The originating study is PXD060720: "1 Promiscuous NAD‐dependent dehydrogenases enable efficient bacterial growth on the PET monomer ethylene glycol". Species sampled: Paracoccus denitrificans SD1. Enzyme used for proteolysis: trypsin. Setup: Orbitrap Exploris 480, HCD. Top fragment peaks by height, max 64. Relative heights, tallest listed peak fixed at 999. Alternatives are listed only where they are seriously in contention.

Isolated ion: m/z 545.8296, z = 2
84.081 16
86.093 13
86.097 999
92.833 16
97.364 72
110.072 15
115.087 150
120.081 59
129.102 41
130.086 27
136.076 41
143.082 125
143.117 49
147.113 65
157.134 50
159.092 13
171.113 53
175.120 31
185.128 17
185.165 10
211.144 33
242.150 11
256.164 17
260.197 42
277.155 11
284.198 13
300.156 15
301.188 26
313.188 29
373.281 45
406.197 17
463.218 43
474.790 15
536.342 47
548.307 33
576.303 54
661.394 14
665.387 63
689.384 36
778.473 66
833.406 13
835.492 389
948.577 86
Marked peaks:
Imm-K-17: 84.081
Imm-L/I: 86.097
a2: 115.087
y1-18: 129.102
y1-17: 130.086
Imm-Y: 136.076
b2: 143.082
IG-28 internal: 143.117
y1: 147.113
AI-28 internal: 157.134
IG internal: 171.113
AI internal: 185.128
AIG internal: 242.150
b3: 256.164
y2: 260.197
YL internal: 277.155
IGL internal: 284.198
GLE internal: 300.156
b4: 313.188
y3: 373.281
LEY internal: 406.197
GLEY internal: 463.218
y8^2+: 474.790
y4: 536.342
y5: 665.387
y6: 778.473
y7: 835.492
y8: 948.577
Peptide call: AAIGLEYLLK
Match probability: 99%
Also possible: nothing close
Mods: none
Calculated monoisotopic mass: 1089.6434 Da
Matched intensity: 85%
Bonds covered: 8 of 9
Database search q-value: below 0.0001
Protein: Glucose-methanol-choline oxidoreductase (Pden_1712, A1B2R5)
Protein positions: 323-332
Taxon: Paracoccus denitrificans
Measured neutral mass: 1089.645 Da